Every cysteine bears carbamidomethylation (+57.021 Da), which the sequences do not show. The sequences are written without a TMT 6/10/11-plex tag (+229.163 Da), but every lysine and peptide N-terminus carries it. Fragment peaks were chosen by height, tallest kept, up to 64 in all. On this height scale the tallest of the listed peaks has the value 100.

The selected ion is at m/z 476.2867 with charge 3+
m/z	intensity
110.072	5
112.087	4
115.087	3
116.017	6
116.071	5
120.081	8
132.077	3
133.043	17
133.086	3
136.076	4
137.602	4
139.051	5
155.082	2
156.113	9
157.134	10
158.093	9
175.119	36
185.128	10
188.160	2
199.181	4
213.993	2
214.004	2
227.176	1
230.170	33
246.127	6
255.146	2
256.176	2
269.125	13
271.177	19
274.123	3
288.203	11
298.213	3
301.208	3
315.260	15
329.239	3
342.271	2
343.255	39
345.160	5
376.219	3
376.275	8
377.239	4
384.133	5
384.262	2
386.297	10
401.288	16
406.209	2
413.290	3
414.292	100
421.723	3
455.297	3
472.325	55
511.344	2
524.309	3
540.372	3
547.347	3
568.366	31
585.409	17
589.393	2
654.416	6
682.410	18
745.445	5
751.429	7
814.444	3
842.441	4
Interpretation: LAPGNCLAILR
Probability correct: 99%
Modifications: only the fixed ones; Molecular formula: C60[13C]4H112N17[15N]O16S; Share of listed intensity explained: 82%; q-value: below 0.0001; Species: Mus musculus; Stretches of unproven order: none
Ion assignments: imm. R-17 (112.087) | imm. C(cam) (133.043) | internal PG (155.082) | internal LA-28 (157.134) | y1-17 (158.093) | y1 (175.119) | internal LA (185.128) | internal IL-28 (199.181) | internal IL (227.176) | cleaved tag (230.170) | internal CL-28 (246.127) | internal PGN (269.125) | y2-17 (271.177) | internal CL (274.123) | y2 (288.203) | internal LAI (298.213) | a1 (315.260) | b1 (343.255) | internal CLA (345.160) | y3-17 (384.262) | a2 (386.297) | y3 (401.288) | b2 (414.292) | y4-17 (455.297) | y4 (472.325) | b3 (511.344) | a4 (540.372) | b4 (568.366) | y5 (585.409) | a5 (654.416) | b5 (682.410) | y6 (745.445) | a6 (814.444) | b6 (842.441)

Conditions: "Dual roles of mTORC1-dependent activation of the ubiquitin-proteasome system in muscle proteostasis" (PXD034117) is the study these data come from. The sample was obtained from Mus musculus. Sample conditions: material: skeletal muscle. The digesting enzyme was trypsin. Measurements were performed with Q Exactive HF as the instrument.